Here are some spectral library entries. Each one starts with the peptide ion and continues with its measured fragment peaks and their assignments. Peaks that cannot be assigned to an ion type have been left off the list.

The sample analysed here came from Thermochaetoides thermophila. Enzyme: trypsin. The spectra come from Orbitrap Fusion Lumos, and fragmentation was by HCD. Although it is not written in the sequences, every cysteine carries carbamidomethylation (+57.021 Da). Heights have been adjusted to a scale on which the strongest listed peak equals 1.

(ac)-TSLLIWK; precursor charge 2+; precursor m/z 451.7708
201.123,0.20 "internal SL"
213.086,0.25 "b2-H2O+"
314.207,0.20 "internal SLL"
316.186,0.16 "a3+"
333.192,0.91 "y2+"
344.181,0.16 "b3+"
427.289,0.16 "internal SLLI"
446.274,0.33 "y3+"
559.359,1.00 "y4+"
672.447,0.17 "y5+"
759.476,0.56 "y6+"
Certainty: confident